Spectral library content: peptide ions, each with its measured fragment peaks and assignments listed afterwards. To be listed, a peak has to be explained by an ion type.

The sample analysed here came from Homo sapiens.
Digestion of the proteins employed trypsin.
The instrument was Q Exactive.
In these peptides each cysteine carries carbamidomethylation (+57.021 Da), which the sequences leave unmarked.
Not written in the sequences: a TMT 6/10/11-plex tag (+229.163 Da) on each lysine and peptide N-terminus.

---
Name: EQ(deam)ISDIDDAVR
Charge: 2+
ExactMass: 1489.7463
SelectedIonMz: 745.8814
mzs: [112.086,143.117,158.092,171.112,175.118,187.071,201.123,229.117,230.170,231.060,257.160,274.186,302.097,331.217,344.144,345.223,359.212,460.251,488.254,573.344,601.336,670.357,785.388,803.396,890.418,1003.502,1031.508,1132.548,1146.532]
intensities: [11,10,25,10,100,9,6,8,100,6,12,7,11,25,11,76,34,62,62,11,19,8,8,90,11,9,15,6,35]
ion: ["imm(R-NH3)","int(AV-CO)","y1-NH3","int(AV)","y1","int(DA)","int(IS)","int(DI)","intact tag","int(DD)","y2-NH3","y2","int(DDA)","a1","int(DID)","y3","b1","y4","b2","a3","b3","b4-H2O","b5-H2O","b5","y8","y9","b7","y10","b8"]
Match confidence: almost certain, 99%

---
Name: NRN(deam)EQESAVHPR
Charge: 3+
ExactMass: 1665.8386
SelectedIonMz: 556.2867
mzs: [110.071,112.087,158.092,175.119,230.170,235.119,237.135,250.661,255.145,258.108,272.171,308.174,344.213,392.202,409.230,483.288,501.248,508.300,544.762,571.276,579.336,580.282,598.315,666.369,727.360,795.411,1052.511,1131.561,1159.556,1230.626,1258.630]
intensities: [100,17,14,43,36,7,6,20,27,7,26,84,11,11,12,9,8,11,25,6,9,21,26,26,15,13,26,8,7,16,7]
ion: ["imm(H)","imm(R-NH3)","y1-NH3","y1","intact tag","int(HP)","int(VH)","b2²⁺","y2-NH3","int(EQ)","y2","b3²⁺","b1","y3-NH3","y3","b2-NH3","b6²⁺","y4","b7²⁺","b8-H2O²⁺","y5","b8²⁺","b3-NH3","y6","b4-NH3","y7","y9","a8","b8","a9","b9"]
Match confidence: almost certain, 99%

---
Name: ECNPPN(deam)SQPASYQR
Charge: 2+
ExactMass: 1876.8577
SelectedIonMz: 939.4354
mzs: [175.119,230.170,331.218,359.212,519.244,553.273,605.290,633.287,721.363,936.454,942.417,1148.535,1245.576]
intensities: [74,100,28,39,42,15,24,59,25,65,19,17,33]
ion: ["y1","intact tag","a1","b1","b2","y4","a3","b3","y6","y8","b6","y10","y11"]
Match confidence: almost certain, 99%